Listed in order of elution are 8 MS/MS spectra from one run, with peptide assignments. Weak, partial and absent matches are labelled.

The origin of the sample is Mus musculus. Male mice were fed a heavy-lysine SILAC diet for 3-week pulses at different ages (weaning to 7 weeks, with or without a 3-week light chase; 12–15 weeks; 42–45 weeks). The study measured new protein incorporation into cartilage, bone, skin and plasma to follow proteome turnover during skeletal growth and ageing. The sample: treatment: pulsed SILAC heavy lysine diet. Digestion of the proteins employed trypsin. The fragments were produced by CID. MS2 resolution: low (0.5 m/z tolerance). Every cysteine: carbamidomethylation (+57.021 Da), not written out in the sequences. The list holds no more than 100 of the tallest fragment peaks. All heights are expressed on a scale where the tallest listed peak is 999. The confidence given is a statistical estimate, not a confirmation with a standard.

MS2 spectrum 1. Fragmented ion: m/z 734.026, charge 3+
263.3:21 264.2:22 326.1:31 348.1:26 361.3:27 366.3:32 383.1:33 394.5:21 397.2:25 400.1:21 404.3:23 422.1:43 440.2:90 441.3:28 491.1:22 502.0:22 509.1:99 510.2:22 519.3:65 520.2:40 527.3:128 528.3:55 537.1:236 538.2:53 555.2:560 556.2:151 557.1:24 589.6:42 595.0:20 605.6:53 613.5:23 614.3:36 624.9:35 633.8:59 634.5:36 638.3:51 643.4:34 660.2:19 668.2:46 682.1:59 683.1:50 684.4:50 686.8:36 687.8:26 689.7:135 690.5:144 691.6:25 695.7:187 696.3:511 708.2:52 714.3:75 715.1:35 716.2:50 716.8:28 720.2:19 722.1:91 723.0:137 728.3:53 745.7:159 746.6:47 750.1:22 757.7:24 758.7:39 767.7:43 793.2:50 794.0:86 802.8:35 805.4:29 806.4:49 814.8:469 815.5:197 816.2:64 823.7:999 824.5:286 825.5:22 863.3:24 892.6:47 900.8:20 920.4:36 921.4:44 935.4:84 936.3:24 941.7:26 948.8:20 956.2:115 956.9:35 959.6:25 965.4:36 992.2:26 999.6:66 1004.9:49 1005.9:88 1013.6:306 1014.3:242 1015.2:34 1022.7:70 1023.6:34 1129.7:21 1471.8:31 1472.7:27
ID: DGTSGHP[Oxidation]GPIGPP[Oxidation]GPRGNRGER
Confidence in the match: 70%
Other candidates: none
Peaks accounted for: 823.7 [y16 2+]; 555.2 [b6]; 1013.6 [b21 2+]; 1014.3 [y20 2+]; 537.1 [b6-H2O]; 695.7 [y21 3+]; 556.2 [b6 isotope]; 689.7 [y13 2+ or y21-H2O 3+]; 527.3 [a6]; 1005.9 [y20-H2O 2+ or y20-NH3 2+]; 935.4 [b10]; 538.2 [b6-H2O isotope]; 668.2 [b7]; 936.3 [b10 isotope]; 400.1 [b5-H2O]

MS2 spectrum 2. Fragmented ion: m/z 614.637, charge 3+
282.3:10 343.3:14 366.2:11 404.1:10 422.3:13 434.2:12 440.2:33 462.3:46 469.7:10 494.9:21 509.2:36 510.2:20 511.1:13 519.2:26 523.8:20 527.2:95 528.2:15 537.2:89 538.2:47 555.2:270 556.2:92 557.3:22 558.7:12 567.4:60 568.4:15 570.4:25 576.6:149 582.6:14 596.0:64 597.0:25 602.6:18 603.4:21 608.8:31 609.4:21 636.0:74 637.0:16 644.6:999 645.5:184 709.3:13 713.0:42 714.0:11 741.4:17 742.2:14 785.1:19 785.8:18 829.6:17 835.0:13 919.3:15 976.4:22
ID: DGTSGHPGPIGPP[Oxidation]GPRGNR
Confidence in the match: 65%
Other candidates: DGTSGHPGPIGP[Oxidation]PGPRGNR 5%
Peaks accounted for (best match): 644.6 [y13 2+]; 555.2 [b6]; 576.6 [y18 3+]; 527.2 [a6]; 556.2 [b6 isotope]; 537.2 [b6-H2O or b12 2+]; 596.0 [y12 2+]; 567.4 [y11 2+]; 462.3 [y9 2+]; 713.0 [y14 2+]; 608.8 [p-H2O 3+]; 976.4 [b11]; 523.8 [y16 3+]

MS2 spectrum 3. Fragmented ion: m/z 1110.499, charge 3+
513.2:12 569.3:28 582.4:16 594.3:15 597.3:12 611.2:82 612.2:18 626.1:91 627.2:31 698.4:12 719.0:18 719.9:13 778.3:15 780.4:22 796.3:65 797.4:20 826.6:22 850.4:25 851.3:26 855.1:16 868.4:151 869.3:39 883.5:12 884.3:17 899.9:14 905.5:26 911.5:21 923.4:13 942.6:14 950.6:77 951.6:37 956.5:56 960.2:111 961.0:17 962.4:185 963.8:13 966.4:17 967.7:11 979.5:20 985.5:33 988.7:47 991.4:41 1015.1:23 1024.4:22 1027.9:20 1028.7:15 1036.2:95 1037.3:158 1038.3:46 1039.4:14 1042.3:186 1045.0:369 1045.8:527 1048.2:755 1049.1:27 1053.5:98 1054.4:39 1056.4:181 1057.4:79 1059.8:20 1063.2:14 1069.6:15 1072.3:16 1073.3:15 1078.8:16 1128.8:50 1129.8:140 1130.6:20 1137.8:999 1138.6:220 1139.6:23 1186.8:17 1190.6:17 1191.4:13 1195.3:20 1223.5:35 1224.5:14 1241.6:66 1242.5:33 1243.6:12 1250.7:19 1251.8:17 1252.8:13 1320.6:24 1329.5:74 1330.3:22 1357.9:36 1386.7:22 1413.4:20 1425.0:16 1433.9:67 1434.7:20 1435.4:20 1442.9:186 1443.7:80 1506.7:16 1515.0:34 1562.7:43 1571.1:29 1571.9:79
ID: GMP[Oxidation]GSP[Oxidation]GGPGNDGKP[Oxidation]GPP[Oxidation]GSQGESGRPGP[Oxidation]P[Oxidation]GPSGPR
Confidence in the match: 60%
Other candidates: GMP[Oxidation]GSPGGP[Oxidation]GNDGKP[Oxidation]GPP[Oxidation]GSQGESGRPGP[Oxidation]P[Oxidation]GPSGPR 10%
Peaks accounted for (best match): 1137.8 [y24 2+]; 1048.2 [y34 3+]; 1045.0 [y22 2+]; 1042.3 [y34-H2O 3+ or y34-NH3 3+]; 1442.9 [y31 2+]; 962.4 [y31 3+]; 1056.4 [b12]; 960.2 [y20 2+]; 1036.2 [y22-H2O 2+]; 626.1 [y13 2+]; 1057.4 [b12 isotope]; 950.6 [y10]; 1241.6 [b14]; 796.3 [y8]; 988.7 [y21 2+]; 951.6 [y10 isotope]; 1357.9 [y29 2+]; 1223.5 [b14-H2O]; 1515.0 [y33 2+]; 1242.5 [b14 isotope]; 911.5 [y19 2+]; 797.4 [y8 isotope]; 1224.5 [b14-H2O isotope]

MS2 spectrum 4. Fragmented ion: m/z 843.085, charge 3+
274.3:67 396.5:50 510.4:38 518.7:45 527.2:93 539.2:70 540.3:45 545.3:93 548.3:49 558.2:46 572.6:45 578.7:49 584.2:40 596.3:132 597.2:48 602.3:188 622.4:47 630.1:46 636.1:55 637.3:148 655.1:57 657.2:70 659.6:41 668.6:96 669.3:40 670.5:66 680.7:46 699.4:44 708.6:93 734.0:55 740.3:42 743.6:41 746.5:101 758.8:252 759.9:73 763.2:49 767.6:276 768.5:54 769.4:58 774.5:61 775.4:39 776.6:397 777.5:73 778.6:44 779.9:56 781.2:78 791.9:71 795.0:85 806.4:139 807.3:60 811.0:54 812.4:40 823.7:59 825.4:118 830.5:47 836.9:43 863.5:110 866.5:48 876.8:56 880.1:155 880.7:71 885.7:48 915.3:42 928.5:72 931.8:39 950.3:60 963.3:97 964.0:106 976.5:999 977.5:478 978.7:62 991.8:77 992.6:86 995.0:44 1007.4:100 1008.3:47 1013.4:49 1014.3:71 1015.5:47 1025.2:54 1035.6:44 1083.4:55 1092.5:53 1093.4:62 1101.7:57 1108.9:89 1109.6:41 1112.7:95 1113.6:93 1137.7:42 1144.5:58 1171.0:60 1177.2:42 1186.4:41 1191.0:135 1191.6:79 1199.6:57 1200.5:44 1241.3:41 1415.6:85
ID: GPVGPHGPP[Oxidation]GKDGTSGHP[Oxidation]GPIGPPGP[Oxidation]R
Confidence in the match: 65%
Other candidates: GPVGPHGP[Oxidation]PGKDGTSGHP[Oxidation]GPIGPP[Oxidation]GPR 10%
Peaks accounted for (best match): 976.5 [y10]; 977.5 [y10 isotope]; 776.6 [b17 2+]; 767.6 [b17-H2O 2+]; 758.8 [y24 3+]; 602.3 [b7]; 806.4 [y8]; 596.3 [y6]; 863.5 [y9]; 963.3 [y20 2+]; 1112.7 [b12]; 527.2 [b6-H2O]; 545.3 [b6]; 1113.6 [y11]; 708.6 [y15 2+]; 1108.9 [y23 2+]; 1415.6 [y15]; 539.2 [y5]; 807.3 [y8 isotope]; 597.2 [y6 isotope]; 995.0 [b22 2+]; 1177.2 [b26 2+]; 1137.7 [y24 2+]; 812.4 [b9]

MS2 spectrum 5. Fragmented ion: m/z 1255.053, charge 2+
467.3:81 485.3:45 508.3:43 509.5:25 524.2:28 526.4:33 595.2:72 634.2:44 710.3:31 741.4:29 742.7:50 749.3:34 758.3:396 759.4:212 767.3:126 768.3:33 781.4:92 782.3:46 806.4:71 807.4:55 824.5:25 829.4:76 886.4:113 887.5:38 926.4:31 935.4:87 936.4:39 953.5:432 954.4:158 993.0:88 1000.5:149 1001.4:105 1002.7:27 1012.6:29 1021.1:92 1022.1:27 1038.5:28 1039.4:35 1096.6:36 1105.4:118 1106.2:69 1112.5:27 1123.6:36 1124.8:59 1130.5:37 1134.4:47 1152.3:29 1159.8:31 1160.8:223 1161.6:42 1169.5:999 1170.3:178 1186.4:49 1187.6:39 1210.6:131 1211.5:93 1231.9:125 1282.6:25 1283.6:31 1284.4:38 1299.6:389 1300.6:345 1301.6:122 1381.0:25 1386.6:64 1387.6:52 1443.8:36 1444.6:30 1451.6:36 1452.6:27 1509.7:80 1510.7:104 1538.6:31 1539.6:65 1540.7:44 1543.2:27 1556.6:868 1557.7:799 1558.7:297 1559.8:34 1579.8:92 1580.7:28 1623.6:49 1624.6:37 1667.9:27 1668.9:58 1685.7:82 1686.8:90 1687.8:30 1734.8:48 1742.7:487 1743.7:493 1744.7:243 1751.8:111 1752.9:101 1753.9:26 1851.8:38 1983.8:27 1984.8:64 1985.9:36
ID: GDAGPAGP[Oxidation]KGEP[Oxidation]GSP[Oxidation]GENGAP[Oxidation]GQMGPR
Confidence in the match: 45%
Other candidates: GDAGP[Oxidation]AGPKGEP[Oxidation]GSP[Oxidation]GENGAP[Oxidation]GQMGPR 15%; GDAGPAGP[Oxidation]KGEP[Oxidation]GSP[Oxidation]GENGAPGQM[Oxidation]GPR 5%
Peaks accounted for (best match): 1169.5 [y25 2+ or y12-NH3]; 1556.6 [y16]; 1557.7 [y16 isotope]; 1743.7 [y18 isotope]; 1742.7 [y18]; 953.5 [b11]; 758.3 [y7]; 1299.6 [y13]; 1300.6 [y13 isotope]; 759.4 [y7 isotope]; 954.4 [b11 isotope]; 1000.5 [y10]; 1210.6 [b14]; 767.3 [b9]; 1105.4 [b13-H2O or y23 2+]; 886.4 [y9]; 1751.8 [b20]; 1001.4 [y10 isotope]; 1752.9 [b20 isotope]; 1211.5 [b14 isotope]; 1021.1 [y21 2+]; 1686.8 [y17 isotope]; 935.4 [b11-H2O]; 1685.7 [y17]; 1509.7 [b17]; 829.4 [y8]; 806.4 [b10-H2O]; 1539.6 [y16-NH3]; 1386.6 [y14]; 1387.6 [y14 isotope]; 1186.4 [y12]; 1623.6 [b18]; 1734.8 [b20-NH3]; 1540.7 [y16-NH3 isotope]; 508.3 [b7-H2O]; 887.5 [y9 isotope]; 1624.6 [b18 isotope]; 1123.6 [b13]; 749.3 [b9-H2O]; 768.3 [b9 isotope]; 1538.6 [y16-H2O]; 741.4 [y7-NH3]; 1038.5 [a12]; 1112.5 [y11-NH3]; 824.5 [b10]

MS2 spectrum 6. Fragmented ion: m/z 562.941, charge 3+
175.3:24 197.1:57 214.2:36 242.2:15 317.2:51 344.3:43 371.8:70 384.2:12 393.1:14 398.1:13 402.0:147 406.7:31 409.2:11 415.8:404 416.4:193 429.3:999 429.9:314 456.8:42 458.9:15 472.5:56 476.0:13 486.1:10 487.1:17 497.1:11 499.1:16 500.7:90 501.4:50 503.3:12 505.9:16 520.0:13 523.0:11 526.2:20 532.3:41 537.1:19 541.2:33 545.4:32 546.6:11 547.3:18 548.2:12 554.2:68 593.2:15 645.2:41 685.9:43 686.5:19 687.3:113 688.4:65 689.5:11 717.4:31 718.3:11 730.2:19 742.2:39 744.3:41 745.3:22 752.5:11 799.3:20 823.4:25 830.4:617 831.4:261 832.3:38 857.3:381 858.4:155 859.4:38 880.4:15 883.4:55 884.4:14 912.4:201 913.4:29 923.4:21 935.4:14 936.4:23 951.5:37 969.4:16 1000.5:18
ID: none found

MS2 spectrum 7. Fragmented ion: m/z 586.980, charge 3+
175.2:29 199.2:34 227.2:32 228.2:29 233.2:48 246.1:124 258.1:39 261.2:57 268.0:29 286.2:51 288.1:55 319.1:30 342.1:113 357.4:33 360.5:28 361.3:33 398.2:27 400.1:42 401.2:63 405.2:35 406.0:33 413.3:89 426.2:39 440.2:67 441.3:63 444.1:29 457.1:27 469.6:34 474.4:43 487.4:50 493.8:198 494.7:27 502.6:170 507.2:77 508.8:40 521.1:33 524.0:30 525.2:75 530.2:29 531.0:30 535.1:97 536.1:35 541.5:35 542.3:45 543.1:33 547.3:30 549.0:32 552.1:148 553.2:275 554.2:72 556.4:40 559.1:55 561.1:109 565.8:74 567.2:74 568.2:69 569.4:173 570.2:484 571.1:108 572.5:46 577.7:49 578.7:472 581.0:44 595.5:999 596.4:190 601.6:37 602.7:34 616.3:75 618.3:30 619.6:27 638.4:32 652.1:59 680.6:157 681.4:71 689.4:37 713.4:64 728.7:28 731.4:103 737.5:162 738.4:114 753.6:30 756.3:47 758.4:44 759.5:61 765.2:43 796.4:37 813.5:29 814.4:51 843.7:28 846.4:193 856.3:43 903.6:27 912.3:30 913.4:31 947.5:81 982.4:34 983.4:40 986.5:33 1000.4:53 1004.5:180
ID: DGLNGLP[Oxidation]GPIGPP[Oxidation]GPRGR
Confidence in the match: 25%
Other candidates: none
Peaks accounted for: 595.5 [y12 2+]; 570.2 [b6]; 553.2 [b6-NH3 or b12 2+]; 737.5 [y15 2+]; 680.6 [y14 2+]; 342.1 [b7 2+]; 571.1 [b6 isotope]; 286.2 [b3]; 400.1 [b4]; 175.2 [y1]; 457.1 [b5]

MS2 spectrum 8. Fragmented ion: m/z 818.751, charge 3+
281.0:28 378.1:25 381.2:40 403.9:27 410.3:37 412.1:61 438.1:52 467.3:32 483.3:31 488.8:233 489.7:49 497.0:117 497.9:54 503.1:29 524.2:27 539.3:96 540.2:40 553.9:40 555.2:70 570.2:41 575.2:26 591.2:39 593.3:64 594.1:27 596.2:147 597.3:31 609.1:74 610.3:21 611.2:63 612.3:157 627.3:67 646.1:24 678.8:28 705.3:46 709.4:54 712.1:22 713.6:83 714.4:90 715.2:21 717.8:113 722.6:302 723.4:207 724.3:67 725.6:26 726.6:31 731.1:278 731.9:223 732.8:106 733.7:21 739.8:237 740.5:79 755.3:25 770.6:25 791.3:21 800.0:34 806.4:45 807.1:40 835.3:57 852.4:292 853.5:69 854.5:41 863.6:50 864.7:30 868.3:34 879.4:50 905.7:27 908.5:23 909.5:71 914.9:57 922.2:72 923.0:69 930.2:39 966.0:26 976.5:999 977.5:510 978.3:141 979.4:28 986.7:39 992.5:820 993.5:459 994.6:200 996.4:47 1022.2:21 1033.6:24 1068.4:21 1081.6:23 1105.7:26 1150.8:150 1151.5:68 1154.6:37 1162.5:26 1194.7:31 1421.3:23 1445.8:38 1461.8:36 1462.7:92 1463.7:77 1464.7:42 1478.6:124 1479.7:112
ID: no reliable match